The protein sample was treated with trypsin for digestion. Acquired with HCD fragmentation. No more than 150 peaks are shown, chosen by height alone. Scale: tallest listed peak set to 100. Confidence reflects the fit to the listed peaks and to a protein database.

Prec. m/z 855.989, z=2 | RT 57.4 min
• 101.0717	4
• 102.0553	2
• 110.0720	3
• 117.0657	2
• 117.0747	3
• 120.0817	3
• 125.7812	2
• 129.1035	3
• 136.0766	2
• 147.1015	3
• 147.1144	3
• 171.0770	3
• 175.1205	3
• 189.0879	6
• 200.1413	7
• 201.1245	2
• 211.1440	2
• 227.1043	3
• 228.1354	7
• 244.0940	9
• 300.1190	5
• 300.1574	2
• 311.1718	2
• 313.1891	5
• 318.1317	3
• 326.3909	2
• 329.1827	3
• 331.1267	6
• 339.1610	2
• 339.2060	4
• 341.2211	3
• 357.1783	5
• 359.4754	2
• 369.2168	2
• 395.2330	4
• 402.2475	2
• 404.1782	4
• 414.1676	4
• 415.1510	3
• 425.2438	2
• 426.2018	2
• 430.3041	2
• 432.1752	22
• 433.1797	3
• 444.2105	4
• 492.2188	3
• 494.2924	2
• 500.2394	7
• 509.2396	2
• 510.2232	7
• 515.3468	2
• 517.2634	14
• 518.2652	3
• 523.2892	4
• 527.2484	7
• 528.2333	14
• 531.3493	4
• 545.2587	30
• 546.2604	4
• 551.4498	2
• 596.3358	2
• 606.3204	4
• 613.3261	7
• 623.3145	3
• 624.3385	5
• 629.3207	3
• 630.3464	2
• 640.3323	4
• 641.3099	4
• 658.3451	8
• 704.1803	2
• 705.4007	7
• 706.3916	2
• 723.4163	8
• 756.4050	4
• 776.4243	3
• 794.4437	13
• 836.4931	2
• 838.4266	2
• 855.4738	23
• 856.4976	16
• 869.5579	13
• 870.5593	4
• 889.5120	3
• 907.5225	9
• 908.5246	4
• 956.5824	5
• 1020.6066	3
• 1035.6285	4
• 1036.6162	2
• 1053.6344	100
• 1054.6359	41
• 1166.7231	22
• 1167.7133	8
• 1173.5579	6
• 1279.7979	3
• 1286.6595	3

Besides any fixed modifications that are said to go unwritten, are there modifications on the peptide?
None to report.

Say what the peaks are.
[(147.1144, "y1 +K"), (430.3041, "y4 +VAI"), (531.3493, "y5 +T"), (869.5579, "y8 +PIQ"), (956.5824, "y9 +S"), (1053.6344, "y10 +P"), (1166.7231, "y11 +I"), (1279.7979, "y12 +I"), (189.0879, "b2 +TS"), (318.1317, "b3 +E"), (432.1752, "b4 +N"), (545.2587, "b5 +I"), (658.3451, "b6 +I"), (129.1035, "y1-H2O"), (1035.6285, "y10-H2O"), (1036.6162, "y10-NH3"), (171.0770, "b2-H2O"), (300.1190, "b3-H2O"), (414.1676, "b4-H2O"), (415.1510, "b4-NH3"), (527.2484, "b5-H2O"), (528.2333, "b5-NH3"), (640.3323, "b6-H2O"), (641.3099, "b6-NH3"), (404.1782, "a4"), (517.2634, "a5"), (630.3464, "a6"), (200.1413, "internal-NI-CO"), (201.1245, "internal-TV"), (211.1440, "internal-IP"), (228.1354, "internal-NI"), (244.0940, "internal-EN"), (311.1718, "internal-QTV-H2O"), (329.1827, "internal-QTV"), (331.1267, "internal-SEN"), (339.2060, "internal-PIQ"), (341.2211, "internal-NII"), (357.1783, "internal-ENI"), (395.2330, "internal-IPSP"), (444.2105, "internal-SENI"), (523.2892, "internal-PSPIQ"), (624.3385, "internal-PSPIQT"), (101.0717, "imm. Q"), (102.0553, "imm. E"), (433.1797, "b4+i"), (518.2652, "a5+i"), (546.2604, "b5+i"), (870.5593, "y8+i"), (1054.6359, "y10+i")]

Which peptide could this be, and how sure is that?
TSENIIPSPIQTVAIK
Confidence in the match: 99%

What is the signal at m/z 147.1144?
The annotation at m/z 147.1144 is y1, which stands for the last residue (K), charge 1+.

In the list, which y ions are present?
y1, y4, y5, y8, y9, y10, y11 and y12.

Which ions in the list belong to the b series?
b2, b3, b4, b5 and b6.

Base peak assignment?
The peak at m/z 1053.6344 is assigned to y10, which represents the last 10 residues (PSPIQTVAIK), charge 1+.